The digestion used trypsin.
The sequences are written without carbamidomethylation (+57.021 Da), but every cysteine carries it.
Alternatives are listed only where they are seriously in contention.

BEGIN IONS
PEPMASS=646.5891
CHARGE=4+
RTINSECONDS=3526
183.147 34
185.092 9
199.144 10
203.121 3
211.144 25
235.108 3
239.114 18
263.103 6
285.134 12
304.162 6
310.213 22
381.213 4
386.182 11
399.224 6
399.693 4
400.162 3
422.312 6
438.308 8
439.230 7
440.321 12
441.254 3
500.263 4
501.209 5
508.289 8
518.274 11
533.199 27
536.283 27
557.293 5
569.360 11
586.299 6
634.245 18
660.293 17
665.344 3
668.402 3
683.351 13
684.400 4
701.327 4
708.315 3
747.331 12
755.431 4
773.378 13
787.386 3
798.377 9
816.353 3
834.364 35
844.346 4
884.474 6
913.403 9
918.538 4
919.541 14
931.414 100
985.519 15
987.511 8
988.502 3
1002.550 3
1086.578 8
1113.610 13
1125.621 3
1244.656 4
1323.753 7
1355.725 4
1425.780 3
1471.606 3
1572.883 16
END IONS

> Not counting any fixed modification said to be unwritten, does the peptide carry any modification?
Negative.

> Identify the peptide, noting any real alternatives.
VVKLEDAETKPIVMVPSITHFDD (prob. 99%)

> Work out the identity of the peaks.
y4 533.199 | y5 634.245 | y6 747.331 | y7 834.364 | y8 931.414 | b2 199.144 | b4 440.321 | b5 569.360 | b6 684.400 | b7 755.431 | b8 884.474 | b9 985.519 | b10 1113.610 | b12 1323.753 | y7-H2O 816.353 | y8-H2O 913.403 | b3-NH3 310.213 | b4-H2O 422.312 | internal PS 185.092 | internal PI 211.144 | internal FD-CO 235.108 | internal TH 239.114 | internal FD 263.103 | internal HF 285.134 | internal THF 386.182 | internal PSIT 399.224 | internal HFD 400.162 | internal KPIV 438.308 | internal SITH 439.230 | internal PIVM 441.254 | internal THFD 501.209 | internal PSITH 536.283 | internal PSITHF 683.351

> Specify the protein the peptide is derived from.
Pyruvate kinase (A0A3Q0KH21), residues 539 to 561.